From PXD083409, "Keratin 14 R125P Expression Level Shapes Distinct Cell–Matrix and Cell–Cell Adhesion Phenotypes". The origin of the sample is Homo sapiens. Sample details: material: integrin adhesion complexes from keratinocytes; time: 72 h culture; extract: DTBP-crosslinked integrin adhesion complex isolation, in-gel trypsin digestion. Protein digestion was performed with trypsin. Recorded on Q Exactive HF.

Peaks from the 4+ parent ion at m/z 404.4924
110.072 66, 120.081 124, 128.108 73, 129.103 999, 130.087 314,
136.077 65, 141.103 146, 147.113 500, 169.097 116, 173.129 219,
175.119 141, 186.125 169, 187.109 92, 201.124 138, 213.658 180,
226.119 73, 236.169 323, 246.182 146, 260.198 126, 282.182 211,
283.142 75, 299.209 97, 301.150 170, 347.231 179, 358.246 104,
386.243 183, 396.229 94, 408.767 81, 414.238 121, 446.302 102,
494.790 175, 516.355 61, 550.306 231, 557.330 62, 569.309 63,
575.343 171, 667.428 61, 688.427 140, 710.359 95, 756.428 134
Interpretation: LK[Carbamidomethyl]SLQGDKLEVSLK (60%) or [Carbamidomethyl]-LKSLQGDKLEVSLK (15%)
The site of the modification is ambiguous.
Assigned peaks (first sequence):
110.072 66 [?], 120.081 124 [?], 128.108 73 [?], 129.103 999 [y(1)-18], 130.087 314 [y(1)-17],
136.077 65 [?], 141.103 146 [b(2)-18(2+)], 147.113 500 [y(1)], 169.097 116 [int VS-18], 173.129 219 [int SL-28],
175.119 141 [?], 186.125 169 [?], 187.109 92 [int VS], 201.124 138 [int SL], 213.658 180 [?],
226.119 73 [?], 236.169 323 [?], 246.182 146 [?], 260.198 126 [y(2)], 282.182 211 [b(2)-17],
283.142 75 [?], 299.209 97 [b(2)], 301.150 170 [int GDK], 347.231 179 [y(3)], 358.246 104 [a(3)],
386.243 183 [b(3)], 396.229 94 [?], 408.767 81 [y(7)(2+)], 414.238 121 [int GDKL], 446.302 102 [y(4)],
494.790 175 [y(9)(2+)], 516.355 61 [?], 550.306 231 [y(10)-17(2+)], 557.330 62 [y(5)-18], 569.309 63 [?],
575.343 171 [y(5)], 667.428 61 [?], 688.427 140 [y(6)], 710.359 95 [?], 756.428 134 [?]